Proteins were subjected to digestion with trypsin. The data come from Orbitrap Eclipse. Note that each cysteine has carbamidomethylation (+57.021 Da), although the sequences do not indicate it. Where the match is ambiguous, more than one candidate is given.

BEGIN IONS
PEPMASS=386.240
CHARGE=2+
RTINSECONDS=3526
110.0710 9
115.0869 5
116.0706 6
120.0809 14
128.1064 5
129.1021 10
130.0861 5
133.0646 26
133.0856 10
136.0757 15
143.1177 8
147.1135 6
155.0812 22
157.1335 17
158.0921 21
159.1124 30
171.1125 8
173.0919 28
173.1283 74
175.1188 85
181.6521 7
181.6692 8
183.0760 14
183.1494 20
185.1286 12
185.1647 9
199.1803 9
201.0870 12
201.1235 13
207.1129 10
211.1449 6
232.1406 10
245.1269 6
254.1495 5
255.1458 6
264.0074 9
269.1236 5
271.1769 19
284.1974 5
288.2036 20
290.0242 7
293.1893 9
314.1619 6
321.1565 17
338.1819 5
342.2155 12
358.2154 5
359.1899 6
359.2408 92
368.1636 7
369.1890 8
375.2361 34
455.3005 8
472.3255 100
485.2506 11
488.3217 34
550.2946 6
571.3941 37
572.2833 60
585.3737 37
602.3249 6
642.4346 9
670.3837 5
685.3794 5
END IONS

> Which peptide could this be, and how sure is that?
EAVLALR - very high, 99%

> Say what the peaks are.
175.1188,y1
288.2036,y2
359.2408,y3
472.3255,y4
571.3941,y5
642.4346,y6
201.0870,b2
158.0921,y1-NH3
271.1769,y2-NH3
342.2155,y3-NH3
455.3005,y4-NH3
183.0760,b2-H2O
173.0919,a2
143.1177,internal AV-CO
157.1335,internal LA-CO
171.1125,internal AV
185.1286,internal LA
284.1974,internal AVL

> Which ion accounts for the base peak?
The signal at m/z 472.3255 is annotated y4: the last 4 residues (LALR), charge 1+.